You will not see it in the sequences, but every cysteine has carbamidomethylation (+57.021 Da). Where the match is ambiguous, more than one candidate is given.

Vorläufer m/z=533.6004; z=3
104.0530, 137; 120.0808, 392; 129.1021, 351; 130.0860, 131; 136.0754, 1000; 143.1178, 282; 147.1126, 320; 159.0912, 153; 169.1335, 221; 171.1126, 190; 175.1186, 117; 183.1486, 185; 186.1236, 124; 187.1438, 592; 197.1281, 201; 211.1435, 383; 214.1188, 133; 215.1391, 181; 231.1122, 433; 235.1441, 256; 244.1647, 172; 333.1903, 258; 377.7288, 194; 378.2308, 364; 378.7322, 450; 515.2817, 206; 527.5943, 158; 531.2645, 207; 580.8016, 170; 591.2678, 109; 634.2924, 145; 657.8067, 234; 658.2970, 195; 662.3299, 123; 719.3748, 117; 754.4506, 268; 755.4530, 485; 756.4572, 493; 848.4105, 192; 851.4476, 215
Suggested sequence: QFYVNVEKEEWK (99%)
Modifications: none | Calculated monoisotopic mass: 1597.7777 Da | Error: +1.1 ppm | Bonds covered: 8 of 11 | Neutral mass: 1597.779 Da | Stretches of unproven order: Q1-F2, N5-V6
Peaks accounted for: F immonium 120.08 | y1-H2O 129.10 | y1-NH3 130.09 | Y immonium 136.08 | y1 147.11 | W immonium 159.09 | y2 333.19 | p-H2O 3+ 527.59 | y8 2+ 531.26 | y9 2+ 580.80 | y4 591.27 | b5-H2O 634.29 | y10 2+ 662.33 | y5 719.37 | y6 848.41

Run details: Organism of origin: Arabidopsis thaliana. Sample conditions: material: anthers; time: flower stage 12-15; genotype: QQS overexpression (35S:QQS-GFP); extract: anti-GFP immunoprecipitation. Digestion of the proteins employed trypsin. These are HCD spectra acquired on LTQ.